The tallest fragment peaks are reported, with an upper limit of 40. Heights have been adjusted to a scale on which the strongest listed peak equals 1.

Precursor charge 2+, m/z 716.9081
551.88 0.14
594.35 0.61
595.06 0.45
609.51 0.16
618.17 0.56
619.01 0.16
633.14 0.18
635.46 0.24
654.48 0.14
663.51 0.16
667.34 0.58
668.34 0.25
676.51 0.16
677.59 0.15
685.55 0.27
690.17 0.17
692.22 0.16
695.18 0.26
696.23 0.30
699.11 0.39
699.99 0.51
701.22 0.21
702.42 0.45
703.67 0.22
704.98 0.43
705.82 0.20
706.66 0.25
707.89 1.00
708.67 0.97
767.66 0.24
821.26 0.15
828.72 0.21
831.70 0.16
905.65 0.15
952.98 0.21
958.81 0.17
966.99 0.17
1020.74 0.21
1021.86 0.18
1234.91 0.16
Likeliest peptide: VVTLDM[Oxidation]GLLVAGTK - 0.90
PTMs: oxidation on M6
Calculated monoisotopic mass: 1431.8007 Da
Precursor error: +0.7 ppm
Matched intensity: 23%
Bonds covered: 4 of 13
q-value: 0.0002
Order not fixed by the main ion series: T3-L4, M6-K14
Matched peaks:
prec-H2O 2+	707.89
y13 2+	667.34
y12 2+	618.17
y10	1020.74
y12	1234.91
y9	905.65

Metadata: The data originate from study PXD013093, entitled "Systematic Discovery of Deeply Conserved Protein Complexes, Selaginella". Organism(s): Selaginella moellendorffii. Sample conditions: run type: fraction series; material: green tissue; extract: native protein extract, size exclusion chromatography; fraction: SEC fraction 12. The sample was digested using trypsin. Measurements were performed with Orbitrap Fusion Lumos as the instrument. The fragment scans are low resolution (about ±0.5 m/z).